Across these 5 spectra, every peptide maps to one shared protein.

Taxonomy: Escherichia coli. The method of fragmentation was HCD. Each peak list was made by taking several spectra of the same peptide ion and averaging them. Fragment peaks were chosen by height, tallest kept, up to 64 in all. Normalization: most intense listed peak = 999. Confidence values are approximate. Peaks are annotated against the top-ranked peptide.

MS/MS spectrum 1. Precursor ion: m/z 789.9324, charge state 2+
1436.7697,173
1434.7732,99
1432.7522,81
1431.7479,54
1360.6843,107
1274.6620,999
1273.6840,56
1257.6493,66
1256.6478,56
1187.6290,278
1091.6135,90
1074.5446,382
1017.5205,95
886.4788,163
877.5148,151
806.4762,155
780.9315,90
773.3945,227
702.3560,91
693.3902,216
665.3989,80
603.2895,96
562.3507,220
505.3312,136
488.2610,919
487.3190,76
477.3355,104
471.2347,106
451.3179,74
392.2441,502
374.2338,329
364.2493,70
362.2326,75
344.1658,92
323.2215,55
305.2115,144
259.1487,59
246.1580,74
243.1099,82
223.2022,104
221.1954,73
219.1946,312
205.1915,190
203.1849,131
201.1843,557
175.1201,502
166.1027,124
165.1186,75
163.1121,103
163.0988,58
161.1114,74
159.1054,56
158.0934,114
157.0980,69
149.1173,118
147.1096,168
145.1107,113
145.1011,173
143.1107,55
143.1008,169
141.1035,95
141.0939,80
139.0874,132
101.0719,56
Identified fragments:
101.0719	Imm-Q
158.0934	y1-NH3
175.1201	y1
243.1099	int NQ
246.1580	y2
305.2115	cleaved tag
364.2493	a1
392.2441	b1
471.2347	y4-NH3
477.3355	a2
487.3190	b2-H2O
488.2610	y4
505.3312	b2
562.3507	b3
603.2895	y5
665.3989	a4
693.3902	b4
702.3560	y6
773.3945	y7
780.9315	p-H2O++
806.4762	b5
877.5148	b6
886.4788	y8
1017.5205	y9
1074.5446	y10
1091.6135	b8
1187.6290	y11
ID: [iTRAQ8plex]-SLGMLAVDNQAR
Conf.: 0.99

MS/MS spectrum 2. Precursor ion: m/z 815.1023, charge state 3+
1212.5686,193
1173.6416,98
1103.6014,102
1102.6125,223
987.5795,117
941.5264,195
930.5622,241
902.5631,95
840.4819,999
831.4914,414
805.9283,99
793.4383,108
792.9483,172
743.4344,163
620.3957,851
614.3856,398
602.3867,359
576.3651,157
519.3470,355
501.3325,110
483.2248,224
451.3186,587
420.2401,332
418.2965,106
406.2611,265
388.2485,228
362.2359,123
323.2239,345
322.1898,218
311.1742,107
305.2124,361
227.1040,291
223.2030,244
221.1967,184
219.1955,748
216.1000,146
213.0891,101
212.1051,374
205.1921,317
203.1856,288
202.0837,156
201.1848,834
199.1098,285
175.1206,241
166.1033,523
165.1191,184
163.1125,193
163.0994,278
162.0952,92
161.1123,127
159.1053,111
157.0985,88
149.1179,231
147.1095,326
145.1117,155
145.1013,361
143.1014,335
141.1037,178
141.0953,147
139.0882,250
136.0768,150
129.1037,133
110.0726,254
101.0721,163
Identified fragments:
101.0721	Imm-Q
136.0768	Imm-Y
305.2124	cleaved tag
311.1742	int PNV
406.2611	b1
451.3186	y1
483.2248	int PNVGD
501.3325	b2-H2O
519.3470	b2
602.3867	b3-H2O
614.3856	y2
620.3957	b3
743.4344	y3
831.4914	b5
840.4819	y4
902.5631	a6
930.5622	b6
941.5264	y5
987.5795	b7
1102.6125	b8
1103.6014	b8 13C
1173.6416	b9
ID: [iTRAQ8plex]-TLTPNVGDANSQTPEYK[iTRAQ8plex]
Conf.: 0.99

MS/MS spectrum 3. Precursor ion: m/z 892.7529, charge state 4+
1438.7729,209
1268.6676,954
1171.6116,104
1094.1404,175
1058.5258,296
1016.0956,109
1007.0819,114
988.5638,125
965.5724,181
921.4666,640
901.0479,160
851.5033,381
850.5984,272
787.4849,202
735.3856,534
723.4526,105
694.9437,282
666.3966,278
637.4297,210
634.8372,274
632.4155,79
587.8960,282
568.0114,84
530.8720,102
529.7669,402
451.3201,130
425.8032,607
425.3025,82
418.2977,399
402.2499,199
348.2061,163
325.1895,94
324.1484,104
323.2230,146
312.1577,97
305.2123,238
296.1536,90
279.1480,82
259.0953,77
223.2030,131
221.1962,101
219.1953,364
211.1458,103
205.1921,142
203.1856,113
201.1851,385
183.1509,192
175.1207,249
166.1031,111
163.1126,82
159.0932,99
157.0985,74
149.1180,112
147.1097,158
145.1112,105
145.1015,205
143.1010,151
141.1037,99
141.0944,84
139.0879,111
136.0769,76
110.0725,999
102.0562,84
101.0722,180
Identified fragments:
101.0722	Imm-Q
102.0562	Imm-E
110.0725	Imm-H
157.0985	int VG
159.0932	Imm-W
175.1207	y1
183.1509	int PL-CO
211.1458	int PL
296.1536	int HW-CO
305.2123	cleaved tag
324.1484	int HW
325.1895	int PLN
348.2061	int PIH
402.2499	y4
418.2977	b1
425.8032	b2++
529.7669	y9++
530.8720	b4++
587.8960	b5++
634.8372	y11++
637.4297	b6++
694.9437	b7++
723.4526	b8++
735.3856	y7
787.4849	b9++
850.5984	b2
851.5033	b10++
901.0479	b11++
921.4666	y8
965.5724	b12++
1007.0819	b13-H2O++
1016.0956	b13++
1058.5258	y9
1094.1404	b15++
1171.6116	y10
1268.6676	y11
1438.7729	y13
ID: [iTRAQ8plex]-LK[iTRAQ8plex]PLNVN[Deamidated]GQQVETVGIPIHWGFEGVAR
Conf.: 0.99

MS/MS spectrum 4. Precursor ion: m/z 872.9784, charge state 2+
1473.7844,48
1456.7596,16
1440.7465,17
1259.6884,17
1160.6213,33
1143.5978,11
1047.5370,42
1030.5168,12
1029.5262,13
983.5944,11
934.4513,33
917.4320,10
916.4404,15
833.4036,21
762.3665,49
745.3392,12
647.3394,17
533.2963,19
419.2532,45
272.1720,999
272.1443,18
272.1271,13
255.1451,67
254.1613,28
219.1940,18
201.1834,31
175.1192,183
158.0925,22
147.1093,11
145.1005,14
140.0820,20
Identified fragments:
158.0925	y1-NH3
175.1192	y1
254.1613	y2-H2O
255.1451	y2-NH3
272.1720	y2
419.2532	b1
533.2963	b2
647.3394	b3
745.3392	b4-NH3
762.3665	b4
833.4036	b5
916.4404	b6-H2O
917.4320	b6-NH3
934.4513	b6
983.5944	y9
1029.5262	b7-H2O
1030.5168	b7-NH3
1047.5370	b7
1143.5978	b8-NH3
1160.6213	b8
1259.6884	b9
1456.7596	b11-NH3
1473.7844	b11
ID: [iTRAQ8plex]-NNNDATLIVVDPR
Conf.: 0.99

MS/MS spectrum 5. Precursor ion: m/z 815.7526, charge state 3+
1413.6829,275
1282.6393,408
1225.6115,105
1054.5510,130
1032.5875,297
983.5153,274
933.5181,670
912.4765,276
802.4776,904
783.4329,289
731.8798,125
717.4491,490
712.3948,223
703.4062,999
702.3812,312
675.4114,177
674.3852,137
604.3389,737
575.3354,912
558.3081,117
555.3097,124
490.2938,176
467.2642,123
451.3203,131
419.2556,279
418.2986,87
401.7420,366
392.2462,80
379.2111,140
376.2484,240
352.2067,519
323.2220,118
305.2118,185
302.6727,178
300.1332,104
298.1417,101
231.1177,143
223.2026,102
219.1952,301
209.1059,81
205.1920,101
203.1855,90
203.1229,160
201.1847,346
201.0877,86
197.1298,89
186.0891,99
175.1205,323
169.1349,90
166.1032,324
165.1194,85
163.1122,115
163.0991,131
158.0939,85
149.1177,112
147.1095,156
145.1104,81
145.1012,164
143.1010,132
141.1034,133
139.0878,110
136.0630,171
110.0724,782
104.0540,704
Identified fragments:
104.0540	Imm-M
110.0724	Imm-H
158.0939	y1-NH3
169.1349	int PV-CO
175.1205	y1
186.0891	int AN
197.1298	int PV
201.0877	int AE
203.1229	int VM-CO
209.1059	int AH
231.1177	int VM
300.1332	int GGNA
305.2118	cleaved tag
379.2111	y3
419.2556	b1
490.2938	b2
558.3081	y5-NH3
575.3354	y5
604.3389	b3
675.4114	a4
703.4062	b4
712.3948	y6
783.4329	y7
802.4776	b5
912.4765	y8
933.5181	b6
983.5153	y9
1032.5875	b7
1054.5510	y10
1225.6115	y12
1282.6393	y13
1413.6829	y14
ID: [iTRAQ8plex]-NANVVMVMGGNAAEAHPVGFR
Conf.: 0.99

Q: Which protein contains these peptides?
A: Formate dehydrogenase, nitrate-inducible, major subunit (fdnG, P24183).

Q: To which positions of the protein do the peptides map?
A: SLGMLAVDNQAR (183-194), NANVVMVMGGNAAEAHPVGFR (222-242), NNNDATLIVVDPR (249-261), LKPLNVNGQQVETVGIPIHWGFEGVAR (957-983), TLTPNVGDANSQTPEYK (990-1006).

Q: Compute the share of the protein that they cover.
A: 90/1015 residues (9%).